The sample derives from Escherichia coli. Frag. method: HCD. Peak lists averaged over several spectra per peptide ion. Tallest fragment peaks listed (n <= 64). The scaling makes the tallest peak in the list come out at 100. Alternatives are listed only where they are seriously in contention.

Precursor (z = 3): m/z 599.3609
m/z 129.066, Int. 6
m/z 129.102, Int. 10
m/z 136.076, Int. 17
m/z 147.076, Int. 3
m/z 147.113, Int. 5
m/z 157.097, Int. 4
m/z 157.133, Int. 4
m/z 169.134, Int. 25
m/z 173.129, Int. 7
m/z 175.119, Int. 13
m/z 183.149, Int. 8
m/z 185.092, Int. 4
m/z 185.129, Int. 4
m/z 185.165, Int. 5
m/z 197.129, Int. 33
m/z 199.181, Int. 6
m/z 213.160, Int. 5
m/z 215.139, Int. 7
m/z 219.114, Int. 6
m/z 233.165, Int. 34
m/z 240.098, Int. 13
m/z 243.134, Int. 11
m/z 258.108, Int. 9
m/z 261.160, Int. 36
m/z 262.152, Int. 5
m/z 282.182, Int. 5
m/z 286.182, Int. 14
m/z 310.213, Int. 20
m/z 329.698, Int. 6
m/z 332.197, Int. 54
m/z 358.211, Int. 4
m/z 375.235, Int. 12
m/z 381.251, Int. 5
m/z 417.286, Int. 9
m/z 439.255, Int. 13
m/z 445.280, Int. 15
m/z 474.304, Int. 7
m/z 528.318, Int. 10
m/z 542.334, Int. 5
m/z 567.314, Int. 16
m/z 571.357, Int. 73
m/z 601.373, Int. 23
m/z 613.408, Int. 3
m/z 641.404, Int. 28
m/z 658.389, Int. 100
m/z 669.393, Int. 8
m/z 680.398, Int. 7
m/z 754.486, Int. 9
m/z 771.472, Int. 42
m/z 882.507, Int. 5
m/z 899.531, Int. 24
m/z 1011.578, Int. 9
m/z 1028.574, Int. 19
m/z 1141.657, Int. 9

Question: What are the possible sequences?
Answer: IFALPIIEQISPVLSR
Confidence: 0.99

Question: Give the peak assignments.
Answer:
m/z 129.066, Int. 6 unassigned
m/z 129.102, Int. 10 unassigned
m/z 136.076, Int. 17 unassigned
m/z 147.076, Int. 3 unassigned
m/z 147.113, Int. 5 unassigned
m/z 157.097, Int. 4 internal-SP-CO
m/z 157.133, Int. 4 internal-AL-CO
m/z 169.134, Int. 25 internal-PV-CO
m/z 173.129, Int. 7 unassigned
m/z 175.119, Int. 13 y1
m/z 183.149, Int. 8 unassigned
m/z 185.092, Int. 4 internal-SP
m/z 185.129, Int. 4 internal-AL
m/z 185.165, Int. 5 internal-VL-CO
m/z 197.129, Int. 33 internal-PV
m/z 199.181, Int. 6 unassigned
m/z 213.160, Int. 5 internal-VL
m/z 215.139, Int. 7 internal-IE-CO
m/z 219.114, Int. 6 internal-FA
m/z 233.165, Int. 34 a2
m/z 240.098, Int. 13 internal-EQ-H2O
m/z 243.134, Int. 11 internal-IE
m/z 258.108, Int. 9 internal-EQ
m/z 261.160, Int. 36 b2
m/z 262.152, Int. 5 y2
m/z 282.182, Int. 5 internal-ALP
m/z 286.182, Int. 14 y5++
m/z 310.213, Int. 20 internal-PVL
m/z 329.698, Int. 6 y6++
m/z 332.197, Int. 54 b3
m/z 358.211, Int. 4 y3-NH3
m/z 375.235, Int. 12 y3
m/z 381.251, Int. 5 unassigned
m/z 417.286, Int. 9 a4
m/z 439.255, Int. 13 unassigned
m/z 445.280, Int. 15 b4
m/z 474.304, Int. 7 y4
m/z 528.318, Int. 10 unassigned
m/z 542.334, Int. 5 b5
m/z 567.314, Int. 16 unassigned
m/z 571.357, Int. 73 y5
m/z 601.373, Int. 23 unassigned
m/z 613.408, Int. 3 unassigned
m/z 641.404, Int. 28 unassigned
m/z 658.389, Int. 100 y6
m/z 669.393, Int. 8 unassigned
m/z 680.398, Int. 7 unassigned
m/z 754.486, Int. 9 unassigned
m/z 771.472, Int. 42 y7
m/z 882.507, Int. 5 y8-NH3
m/z 899.531, Int. 24 y8
m/z 1011.578, Int. 9 unassigned
m/z 1028.574, Int. 19 y9
m/z 1141.657, Int. 9 y10

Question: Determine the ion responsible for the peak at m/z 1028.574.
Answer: The peak at m/z 1028.574 is y9: the last 9 residues (EQISPVLSR), charge 1+.

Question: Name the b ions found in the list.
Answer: b2, b3, b4 and b5.

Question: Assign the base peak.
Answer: The m/z 658.389 peak is y6, meaning the last 6 residues (SPVLSR), charge 1+.